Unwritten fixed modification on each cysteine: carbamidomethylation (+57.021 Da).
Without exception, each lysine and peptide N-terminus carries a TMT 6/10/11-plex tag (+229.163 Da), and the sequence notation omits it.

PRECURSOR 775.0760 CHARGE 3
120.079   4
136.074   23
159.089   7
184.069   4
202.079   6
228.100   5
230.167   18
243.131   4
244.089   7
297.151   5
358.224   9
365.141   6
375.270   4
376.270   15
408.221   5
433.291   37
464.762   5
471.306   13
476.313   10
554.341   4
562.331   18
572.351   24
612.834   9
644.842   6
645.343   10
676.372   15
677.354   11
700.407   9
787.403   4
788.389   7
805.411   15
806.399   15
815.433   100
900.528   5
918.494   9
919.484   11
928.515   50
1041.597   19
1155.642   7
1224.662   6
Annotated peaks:
376.27 y1
433.29 y2
562.33 y3
676.37 y4
805.41 y5
918.49 y6
358.22 b1
471.31 b2
572.35 b3
700.41 b4
815.43 b5
928.52 b6
1041.60 b7
1155.64 b8
787.40 y5-H2O
788.39 y5-NH3
554.34 b3-H2O
1224.66 b9-H2O
184.07 NS-H2O internal
202.08 NS internal
243.13 IE internal
244.09 QD internal
365.14 NSY internal
136.07 Imm-Y
230.17 whole tag
Best hit: QLTQDLLNSYIENEGK
Estimated confidence: near certain, 99%
PTMs: only the fixed ones
Chemical formula: C96[13C]8H169N23[15N]2O34
Monoisotopic mass: 2322.2473 Da
Precursor mass error: -17.7 ppm
Share of listed intensity explained: 80%
Cleavages seen: 14 of 15
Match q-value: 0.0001
Source protein: Heat shock 70 kDa protein 4L (Hspa4l, P48722)
Protein's organism: Mus musculus
Stretches of unproven order: S9-Y10

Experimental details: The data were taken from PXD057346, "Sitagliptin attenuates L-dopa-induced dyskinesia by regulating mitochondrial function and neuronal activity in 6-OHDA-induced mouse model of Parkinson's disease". The sample material stems from Mus musculus. Sample conditions: run type: fraction series; material: striatum; mixed conditions: vehicle + L-dopa and sitagliptin + L-dopa; fraction: fraction 01. Proteins were proteolysed with trypsin. Spectra were recorded on Orbitrap Exploris 240 using HCD fragmentation.